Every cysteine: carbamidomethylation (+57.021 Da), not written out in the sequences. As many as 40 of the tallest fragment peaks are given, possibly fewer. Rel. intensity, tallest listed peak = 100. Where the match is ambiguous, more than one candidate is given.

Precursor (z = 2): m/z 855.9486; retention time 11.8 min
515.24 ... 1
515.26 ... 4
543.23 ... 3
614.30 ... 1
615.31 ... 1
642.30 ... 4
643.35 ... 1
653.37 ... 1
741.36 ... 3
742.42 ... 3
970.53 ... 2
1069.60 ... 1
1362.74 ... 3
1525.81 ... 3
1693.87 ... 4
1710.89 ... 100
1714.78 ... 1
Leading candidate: GQYGHVVIDVKPNER - very high
Elemental formula: C75H119N23O23
Precursor error: -1.3 ppm
Cleavages seen: 9 of 14
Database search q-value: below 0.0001
Protein: Elongation factor G (fusA, B2UMU2)
Residues: 527-541
Organism: Akkermansia muciniphila
Precursor neutral mass: 1709.883 Da
Order taken from the database: G1-Q2, I8-D9, P12-R15
Peak assignments:
m/z 515.24: a5
m/z 515.26: y4
m/z 543.23: b5
m/z 614.30: a6
m/z 642.30: b6
m/z 643.35: y5
m/z 653.37: y11++
m/z 741.36: b7
m/z 742.42: y6
m/z 970.53: y8
m/z 1069.60: y9
m/z 1362.74: y12
m/z 1525.81: y13
m/z 1710.89: parent

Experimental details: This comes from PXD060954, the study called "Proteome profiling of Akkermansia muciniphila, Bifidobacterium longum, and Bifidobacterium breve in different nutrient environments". This one is from Akkermansia muciniphila ATCC BAA-835. The protease here was trypsin. The instrument used was timsTOF Pro.